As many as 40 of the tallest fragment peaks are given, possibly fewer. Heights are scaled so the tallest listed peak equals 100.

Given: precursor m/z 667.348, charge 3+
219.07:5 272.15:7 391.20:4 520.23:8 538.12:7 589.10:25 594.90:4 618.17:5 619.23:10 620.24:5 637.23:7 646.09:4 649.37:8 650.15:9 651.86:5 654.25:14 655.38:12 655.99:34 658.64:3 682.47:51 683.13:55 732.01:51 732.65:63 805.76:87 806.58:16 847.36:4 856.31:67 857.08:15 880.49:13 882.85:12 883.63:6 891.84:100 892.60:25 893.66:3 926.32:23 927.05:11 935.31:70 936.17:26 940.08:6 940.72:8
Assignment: MSATFVGNSTAIQELFKR
Probability correct: 90%
Modifications: none | Chemical formula: C88H142N24O27S | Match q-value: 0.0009 | Residues whose order the peaks leave open: N8-R18
Annotation: b2 at 219.07, b3-H2O at 272.15, b4 at 391.20, b5-H2O at 520.23, b5 at 538.12, y16+++ at 594.90, b6-H2O at 619.23, b6-H2O M+1 at 620.24, b6 at 637.23, y11++ at 654.25, y12++ at 682.47, y13++ at 732.01, y14++ at 805.76, y15++ at 856.31, y16++ at 891.84, y17-H2O++ or y17-NH3++ at 926.32, y17++ at 935.31

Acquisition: Taxon: Magallana gigas. Proteolysis: trypsin. How were the ions fragmented? By CID. Fragments were measured at unit resolution, so match them within 0.5 m/z.